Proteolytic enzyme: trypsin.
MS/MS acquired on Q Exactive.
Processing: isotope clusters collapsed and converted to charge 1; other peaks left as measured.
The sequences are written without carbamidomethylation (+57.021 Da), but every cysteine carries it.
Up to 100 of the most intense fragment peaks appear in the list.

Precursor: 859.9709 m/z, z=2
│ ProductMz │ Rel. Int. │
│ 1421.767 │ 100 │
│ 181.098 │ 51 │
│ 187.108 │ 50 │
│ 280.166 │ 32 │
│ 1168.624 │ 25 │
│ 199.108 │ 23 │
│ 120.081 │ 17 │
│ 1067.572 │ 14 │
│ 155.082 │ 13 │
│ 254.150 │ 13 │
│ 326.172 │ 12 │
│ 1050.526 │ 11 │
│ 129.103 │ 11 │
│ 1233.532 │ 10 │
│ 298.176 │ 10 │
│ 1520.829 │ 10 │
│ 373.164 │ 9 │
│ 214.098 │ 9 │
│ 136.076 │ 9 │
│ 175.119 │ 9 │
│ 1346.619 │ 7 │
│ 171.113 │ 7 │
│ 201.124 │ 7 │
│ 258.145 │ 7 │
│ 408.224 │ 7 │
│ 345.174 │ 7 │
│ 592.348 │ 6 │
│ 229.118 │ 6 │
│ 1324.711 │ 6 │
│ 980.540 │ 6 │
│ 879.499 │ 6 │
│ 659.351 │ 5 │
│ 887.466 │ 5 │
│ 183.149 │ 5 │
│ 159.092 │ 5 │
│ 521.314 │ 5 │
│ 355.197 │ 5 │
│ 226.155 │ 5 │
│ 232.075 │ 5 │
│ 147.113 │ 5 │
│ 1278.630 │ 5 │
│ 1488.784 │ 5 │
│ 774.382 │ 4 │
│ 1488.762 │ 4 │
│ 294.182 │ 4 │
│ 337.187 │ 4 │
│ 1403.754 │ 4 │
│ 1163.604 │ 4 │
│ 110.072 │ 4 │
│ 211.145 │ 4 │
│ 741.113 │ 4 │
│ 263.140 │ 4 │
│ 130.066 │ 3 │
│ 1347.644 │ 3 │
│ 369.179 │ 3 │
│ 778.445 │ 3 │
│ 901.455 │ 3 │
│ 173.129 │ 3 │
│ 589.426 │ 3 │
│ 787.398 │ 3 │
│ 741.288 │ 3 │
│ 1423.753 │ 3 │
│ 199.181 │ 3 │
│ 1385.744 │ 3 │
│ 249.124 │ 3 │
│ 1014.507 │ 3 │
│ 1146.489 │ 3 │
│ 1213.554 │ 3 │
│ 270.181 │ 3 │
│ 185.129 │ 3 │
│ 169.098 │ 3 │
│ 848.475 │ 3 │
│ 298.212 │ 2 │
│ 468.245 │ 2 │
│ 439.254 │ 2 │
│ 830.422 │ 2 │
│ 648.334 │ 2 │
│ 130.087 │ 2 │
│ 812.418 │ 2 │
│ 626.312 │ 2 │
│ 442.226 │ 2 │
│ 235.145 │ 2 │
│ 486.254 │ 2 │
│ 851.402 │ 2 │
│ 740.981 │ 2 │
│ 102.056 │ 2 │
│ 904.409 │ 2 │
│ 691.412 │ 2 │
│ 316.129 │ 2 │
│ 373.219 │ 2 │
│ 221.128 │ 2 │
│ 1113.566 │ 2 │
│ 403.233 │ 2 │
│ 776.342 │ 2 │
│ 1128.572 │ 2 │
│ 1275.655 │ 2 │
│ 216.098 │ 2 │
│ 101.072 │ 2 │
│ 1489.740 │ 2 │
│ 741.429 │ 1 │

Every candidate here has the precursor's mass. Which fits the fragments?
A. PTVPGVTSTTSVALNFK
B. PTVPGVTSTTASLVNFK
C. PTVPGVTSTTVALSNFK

Answer: A
b and y ions matched to peaks: 16 for A, 13 for B and 13 for C.

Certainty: almost certain
Fragment ions:
y(14)	1421.767
b(2)-H2O	181.098
int SV	187.108
b(3)-H2O	280.166
y(11)	1168.624
b(2)	199.108
F immonium	120.081
y(10)	1067.572
int PG	155.082
int VPG	254.150
y(1)-H2O	129.103
b(3)	298.176
y(15)	1520.829
a(2)	171.113
int TV	201.124
int GVT	258.145
y(3)	408.224
y(5)	592.348
y(13)	1324.711
y(9)	980.540
y(8)	879.499
y(4)	521.314
int TVPG	355.197
y(1)	147.113
y(2)	294.182
y(14)-H2O	1403.754
y(7)	778.445
int TV-CO	173.129
a(3)	270.181
int AL	185.129
int SV-H2O	169.098
y(1)-NH3	130.087
int PGVTS	442.226
y(6)	691.412